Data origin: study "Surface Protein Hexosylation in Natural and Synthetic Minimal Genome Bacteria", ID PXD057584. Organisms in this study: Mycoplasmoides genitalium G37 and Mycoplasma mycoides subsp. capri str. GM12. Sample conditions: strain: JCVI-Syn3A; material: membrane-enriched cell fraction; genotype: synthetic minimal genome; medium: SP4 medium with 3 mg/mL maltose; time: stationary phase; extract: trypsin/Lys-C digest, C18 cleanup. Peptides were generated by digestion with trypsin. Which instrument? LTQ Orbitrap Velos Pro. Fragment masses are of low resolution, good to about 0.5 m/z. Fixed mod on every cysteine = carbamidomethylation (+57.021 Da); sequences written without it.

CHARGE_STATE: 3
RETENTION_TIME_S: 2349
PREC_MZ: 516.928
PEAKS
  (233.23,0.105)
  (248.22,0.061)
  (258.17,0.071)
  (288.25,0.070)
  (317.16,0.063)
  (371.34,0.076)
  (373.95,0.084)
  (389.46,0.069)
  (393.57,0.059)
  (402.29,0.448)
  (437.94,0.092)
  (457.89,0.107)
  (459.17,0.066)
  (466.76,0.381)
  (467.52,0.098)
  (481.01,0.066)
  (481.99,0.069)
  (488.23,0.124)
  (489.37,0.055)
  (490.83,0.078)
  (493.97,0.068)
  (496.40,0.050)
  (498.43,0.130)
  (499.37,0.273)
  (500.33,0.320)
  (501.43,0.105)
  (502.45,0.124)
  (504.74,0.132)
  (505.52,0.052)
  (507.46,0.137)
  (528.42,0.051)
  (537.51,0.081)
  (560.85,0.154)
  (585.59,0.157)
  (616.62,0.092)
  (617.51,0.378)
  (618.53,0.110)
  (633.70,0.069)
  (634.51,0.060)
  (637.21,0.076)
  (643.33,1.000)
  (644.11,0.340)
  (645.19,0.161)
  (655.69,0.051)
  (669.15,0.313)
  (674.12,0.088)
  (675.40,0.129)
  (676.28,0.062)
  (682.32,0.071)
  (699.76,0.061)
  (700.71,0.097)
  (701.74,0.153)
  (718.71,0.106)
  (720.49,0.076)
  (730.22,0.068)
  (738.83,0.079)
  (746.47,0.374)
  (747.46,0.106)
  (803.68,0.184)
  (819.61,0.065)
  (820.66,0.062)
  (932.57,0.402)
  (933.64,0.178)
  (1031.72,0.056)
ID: [Acetyl]-MSPKDM[Oxidation]ALIDEIK
Chance of being right: 0.60
Lower-ranked matches: [Acetyl]-M[Oxidation]SPKDMALIDEIK - 0.40
Observed mass: 1547.762 Da
What each peak is, assuming the first:
932.57 b8
466.76 b8²⁺
617.51 y5
933.64 b8+i
618.53 y5+i
457.89 b8-H2O²⁺
233.23 a2
371.34 y3-H2O
389.46 y3
819.61 b7